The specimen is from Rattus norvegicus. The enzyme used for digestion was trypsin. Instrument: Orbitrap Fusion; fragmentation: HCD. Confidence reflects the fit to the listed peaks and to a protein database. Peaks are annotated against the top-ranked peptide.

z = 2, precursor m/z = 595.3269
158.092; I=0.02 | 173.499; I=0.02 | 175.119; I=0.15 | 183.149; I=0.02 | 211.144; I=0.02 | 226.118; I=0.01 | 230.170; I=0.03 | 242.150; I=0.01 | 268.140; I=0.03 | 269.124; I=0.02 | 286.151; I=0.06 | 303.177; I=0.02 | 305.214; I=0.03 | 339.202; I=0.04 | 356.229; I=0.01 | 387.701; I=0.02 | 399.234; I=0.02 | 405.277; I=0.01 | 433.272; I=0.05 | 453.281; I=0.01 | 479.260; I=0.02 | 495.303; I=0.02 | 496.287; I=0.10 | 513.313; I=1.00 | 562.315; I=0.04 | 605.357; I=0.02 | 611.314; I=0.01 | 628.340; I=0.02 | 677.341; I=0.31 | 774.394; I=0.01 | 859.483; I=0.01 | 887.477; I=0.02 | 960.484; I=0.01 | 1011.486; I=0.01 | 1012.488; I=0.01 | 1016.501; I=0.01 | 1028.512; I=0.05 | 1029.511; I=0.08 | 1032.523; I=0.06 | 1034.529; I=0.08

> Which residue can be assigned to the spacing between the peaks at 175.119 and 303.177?
The gap comes to 128.058. The residue that fits is glutamine (Q), residue mass 128.059.

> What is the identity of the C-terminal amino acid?
Arginine, symbol R.

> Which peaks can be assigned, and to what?
y1 at 175.119, y2 at 303.177, y4 at 513.313, y5 at 628.340, b1 at 433.272, b2 at 562.315, b3 at 677.341, b4 at 774.394, b5 at 887.477, y1-17 at 158.092, y2-17 at 286.151, y3-17 at 399.234, y4-18 at 495.303, y4-17 at 496.287, y5-17 at 611.314, a1 at 405.277, a5 at 859.483, int PL-28 at 183.149, int PL at 211.144, int LQ at 242.150, int PLQ at 339.202, tag ion at 305.214

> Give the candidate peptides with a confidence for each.
[TMTpro]-QEDPLQR
ID confidence: 0.99

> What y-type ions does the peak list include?
y1, y2, y4 and y5.

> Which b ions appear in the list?
b1, b2, b3, b4 and b5.

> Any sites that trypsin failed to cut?
None were missed.